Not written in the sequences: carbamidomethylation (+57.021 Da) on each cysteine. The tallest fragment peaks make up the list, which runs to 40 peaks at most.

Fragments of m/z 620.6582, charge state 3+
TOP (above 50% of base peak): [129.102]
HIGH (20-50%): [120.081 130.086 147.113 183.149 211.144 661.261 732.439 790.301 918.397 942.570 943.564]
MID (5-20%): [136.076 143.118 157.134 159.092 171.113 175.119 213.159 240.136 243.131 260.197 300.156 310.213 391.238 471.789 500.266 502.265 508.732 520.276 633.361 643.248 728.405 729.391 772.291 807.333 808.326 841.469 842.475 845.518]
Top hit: EMREDEKPLVLEMLK
Chance of being right: 0.99
Elemental formula: C80H138N20O26S2
Precursor error: -0.3 ppm
Bond coverage: 10 of 14
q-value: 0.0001
Protein match: Probable N-acetyltransferase 14 (NAT14, Q8WUY8)
Species: Homo sapiens
Measured neutral mass: 1858.953 Da
Order taken from the database: E1-D5
Peak annotations:
129.102,y1-H2O
147.113,y1
918.397,b7
790.301,b6
661.261,b5
183.149,int. PL-CO
211.144,int. PL
942.570,y8
732.439,y6
130.086,y1-NH3
633.361,y5
845.518,y7
502.265,y4-H2O
471.789,y8²⁺
260.197,y2
772.291,b6-H2O
520.276,y4
310.213,int. PLV
643.248,b5-H2O
391.238,y3
213.159,int. LV

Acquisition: The sample was obtained from Homo sapiens. Sample details: strain: A431; treatment: BH3-mimetic cocktail (ABT-737 plus S63845); dose: 2.5 µM ABT-737, 0.5 µM S63845. The protein sample was treated with trypsin for digestion. The instrument was Orbitrap Eclipse, and the fragmentation method was HCD.